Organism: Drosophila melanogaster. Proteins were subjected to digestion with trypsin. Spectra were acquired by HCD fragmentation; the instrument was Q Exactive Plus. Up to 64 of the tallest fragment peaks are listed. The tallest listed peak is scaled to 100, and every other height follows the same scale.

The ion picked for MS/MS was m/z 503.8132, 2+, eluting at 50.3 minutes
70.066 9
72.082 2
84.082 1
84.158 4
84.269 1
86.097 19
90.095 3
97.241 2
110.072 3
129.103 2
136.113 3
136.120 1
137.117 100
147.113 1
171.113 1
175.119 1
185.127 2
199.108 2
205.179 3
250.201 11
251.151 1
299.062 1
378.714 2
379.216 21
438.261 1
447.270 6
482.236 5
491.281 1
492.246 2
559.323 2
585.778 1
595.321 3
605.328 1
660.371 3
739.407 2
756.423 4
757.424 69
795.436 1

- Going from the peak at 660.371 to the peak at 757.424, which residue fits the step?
  The two peaks differ by 97.053; this matches proline (P), residue mass 97.053.

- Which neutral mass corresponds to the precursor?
  Taking the proton mass 1.00728 off the m/z and then multiplying by 2 gives 1005.612 Da.

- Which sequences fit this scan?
  IK(+8)PTFNIR(+10) (0.99)

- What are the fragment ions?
  - y1+, 185.127
- y4+, 559.323
- y5+, 660.371
- y6+, 757.424
- y6++, 379.216
- y7++, 447.270
- b2+, 250.201
- y6-H2O+, 739.407
- y7-H2O++, 438.261
- int(PT-CO), 171.113
- int(PT), 199.108
- imm P, 70.066
- imm L/I, 86.097

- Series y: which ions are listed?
  y1, y4, y5, y6 and y7.

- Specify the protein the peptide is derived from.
  LD07162p (vig, Q9V426), residues 308 to 315.